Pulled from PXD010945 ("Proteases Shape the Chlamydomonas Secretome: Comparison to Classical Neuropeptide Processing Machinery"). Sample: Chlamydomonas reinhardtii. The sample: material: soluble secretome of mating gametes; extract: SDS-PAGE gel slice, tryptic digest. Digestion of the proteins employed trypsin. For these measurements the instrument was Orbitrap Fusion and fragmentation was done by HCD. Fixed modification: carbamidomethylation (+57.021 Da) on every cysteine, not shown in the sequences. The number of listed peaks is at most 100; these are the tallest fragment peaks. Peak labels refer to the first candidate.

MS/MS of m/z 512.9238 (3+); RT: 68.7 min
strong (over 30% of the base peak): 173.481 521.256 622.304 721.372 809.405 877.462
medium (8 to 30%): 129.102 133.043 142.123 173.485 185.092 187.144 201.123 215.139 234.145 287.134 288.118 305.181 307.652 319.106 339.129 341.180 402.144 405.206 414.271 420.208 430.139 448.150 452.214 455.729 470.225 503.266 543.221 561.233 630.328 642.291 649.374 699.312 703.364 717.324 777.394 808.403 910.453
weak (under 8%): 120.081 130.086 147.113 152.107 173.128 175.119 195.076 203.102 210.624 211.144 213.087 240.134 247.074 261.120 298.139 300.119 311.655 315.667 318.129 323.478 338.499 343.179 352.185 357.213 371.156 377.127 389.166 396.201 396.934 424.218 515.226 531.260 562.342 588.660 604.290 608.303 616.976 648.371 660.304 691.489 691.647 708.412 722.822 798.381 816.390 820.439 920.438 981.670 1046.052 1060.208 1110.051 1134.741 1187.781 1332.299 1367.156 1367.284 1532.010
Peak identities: y(1) = 147.113; y(2) = 234.145; y(3) = 305.181; y(4) = 420.208; y(5) = 521.256; y(6) = 622.304; y(6)++ = 311.655; y(7) = 721.372; y(8) = 820.439; y(9) = 877.462; b(3) = 288.118; b(4) = 448.150; b(5) = 561.233; b(6) = 660.304; b(7) = 717.324; b(8) = 816.390; y(1)-H2O = 129.102; y(1)-NH3 = 130.086; y(6)-H2O = 604.290; y(7)-H2O = 703.364; y(7)-H2O++ = 352.185; b(2)-H2O = 213.087; b(4)-H2O = 430.139; b(5)-H2O = 543.221; b(6)-H2O = 642.291; b(7)-H2O = 699.312; b(8)-H2O = 798.381; a(2) = 203.102; int. VT-CO = 173.128; int. VT = 201.123; int. TTD-H2O = 300.119; int. TTD = 318.129; int. TGC = 319.106; int. GVVT = 357.213; int. TTDA = 389.166; imm(C(cam)) = 133.043
Candidates:
#1 ETGCLVGVVTTDASK - 99%
Mods: only the fixed ones
Elemental formula: C63H109N17O25S
Calculated monoisotopic mass: 1535.7501 Da
Bonds covered: 12 of 14
From protein: Carbamoyl phosphate synthase arginine-specific small chain (CHLRE_06g308500v5, A8IMN5)
Taxon: Chlamydomonas reinhardtii
Measured neutral mass: 1535.750 Da
Order not shown by the fragments: E1-G3